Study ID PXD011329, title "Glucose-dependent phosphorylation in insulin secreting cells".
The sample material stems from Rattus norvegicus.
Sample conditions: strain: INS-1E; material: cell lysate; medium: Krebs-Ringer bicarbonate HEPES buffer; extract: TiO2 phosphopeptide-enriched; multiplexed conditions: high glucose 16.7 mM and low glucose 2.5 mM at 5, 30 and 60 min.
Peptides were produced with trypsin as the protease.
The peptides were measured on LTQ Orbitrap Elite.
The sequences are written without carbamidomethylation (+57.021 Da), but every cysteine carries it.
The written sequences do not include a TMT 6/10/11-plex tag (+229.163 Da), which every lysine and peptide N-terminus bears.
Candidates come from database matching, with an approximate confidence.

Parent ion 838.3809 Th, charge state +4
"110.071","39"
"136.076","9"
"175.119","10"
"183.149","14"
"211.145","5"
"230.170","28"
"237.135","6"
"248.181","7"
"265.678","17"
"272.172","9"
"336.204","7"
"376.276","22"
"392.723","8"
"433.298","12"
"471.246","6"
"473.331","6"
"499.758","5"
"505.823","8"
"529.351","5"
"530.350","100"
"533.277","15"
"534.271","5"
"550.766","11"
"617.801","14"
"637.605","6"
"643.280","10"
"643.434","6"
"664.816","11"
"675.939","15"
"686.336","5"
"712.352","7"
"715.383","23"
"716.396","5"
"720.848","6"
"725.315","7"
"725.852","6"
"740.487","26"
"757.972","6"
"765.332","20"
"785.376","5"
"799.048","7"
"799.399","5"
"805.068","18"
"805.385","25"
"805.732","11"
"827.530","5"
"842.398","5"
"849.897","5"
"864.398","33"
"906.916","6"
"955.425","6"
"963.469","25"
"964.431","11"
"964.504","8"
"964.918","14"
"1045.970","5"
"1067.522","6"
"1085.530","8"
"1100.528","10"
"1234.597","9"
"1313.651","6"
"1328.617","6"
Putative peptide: GRLDSTEMDHS[Phospho]ENEDYTM[Oxidation]SSPLPGK 0.70 or GRLDSTEMDHSENEDYTM[Oxidation]SS[Phospho]PLPGK 0.10 or GRLDSTEMDHSENEDYTM[Oxidation]S[Phospho]SPLPGK 0.10
Positional isomers that this scan does not fully resolve.
Organism: Rattus norvegicus
Assignments under the best match: H immonium at 110.071, Y immonium at 136.076, internal-PL-CO at 183.149, internal-PL at 211.145, whole tag at 230.170, y3++ at 265.678, b4++ at 336.204, y1 at 376.276, y2 at 433.298, y3 at 530.350, b9++ at 617.801, b14+++ at 637.605, y4 at 643.434, b15+++ at 675.939, b10++ at 686.336, y11-NH3++ at 712.352, b11-H3PO4++ at 720.848, y5 at 740.487, y6 at 827.530, y13++ at 842.398, b9 at 1234.597